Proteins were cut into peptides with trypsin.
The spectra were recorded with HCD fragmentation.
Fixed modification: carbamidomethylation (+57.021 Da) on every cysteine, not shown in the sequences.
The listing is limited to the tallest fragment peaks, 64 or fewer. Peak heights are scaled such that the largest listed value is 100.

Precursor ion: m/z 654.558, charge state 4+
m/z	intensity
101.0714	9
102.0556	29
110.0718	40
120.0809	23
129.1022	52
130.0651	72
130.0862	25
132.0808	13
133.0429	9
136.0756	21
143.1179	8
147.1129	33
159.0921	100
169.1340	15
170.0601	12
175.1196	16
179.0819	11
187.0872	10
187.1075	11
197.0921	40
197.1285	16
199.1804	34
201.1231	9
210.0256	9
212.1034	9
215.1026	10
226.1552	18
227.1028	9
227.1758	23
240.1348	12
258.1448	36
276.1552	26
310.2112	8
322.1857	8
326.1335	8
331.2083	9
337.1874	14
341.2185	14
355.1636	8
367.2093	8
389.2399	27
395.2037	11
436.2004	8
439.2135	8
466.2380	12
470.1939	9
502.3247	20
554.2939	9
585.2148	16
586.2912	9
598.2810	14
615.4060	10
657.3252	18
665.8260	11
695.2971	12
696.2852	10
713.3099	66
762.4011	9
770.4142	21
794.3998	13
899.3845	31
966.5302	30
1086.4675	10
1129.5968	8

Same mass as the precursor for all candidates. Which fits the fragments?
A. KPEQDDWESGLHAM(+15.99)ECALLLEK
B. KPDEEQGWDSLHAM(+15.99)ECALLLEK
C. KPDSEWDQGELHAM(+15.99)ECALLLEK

Answer: A (KPEQDDWESGLHAM(+15.99)ECALLLEK). Matched b and y ion counts: 11 for A, 7 for B and 7 for C.

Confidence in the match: 99%
Ions assigned: imm. Q 101.0714, imm. E 102.0556, imm. H 110.0718, y1-H2O 129.1022, y1-NH3 130.0862, imm. C(cam) 133.0429, y1 147.1129, imm. W 159.0921, int LL-CO 199.1804, b2 226.1552, int PE 227.1028, int LL 227.1758, y2-H2O 258.1448, y2 276.1552, int LHA 322.1857, b3-H2O 337.1874, int PEQ 355.1636, y3 389.2399, int SGLH 395.2037, y4 502.3247, int PEQDD 585.2148, b5 598.2810, y5 615.4060, y11-NH3²⁺ 657.3252, y11²⁺ 665.8260, b6-H2O 695.2971, b6-NH3 696.2852, b6 713.3099, y14-CH4SO²⁺ 762.4011, y14²⁺ 794.3998, b7 899.3845, y10-CH4SO 1129.5968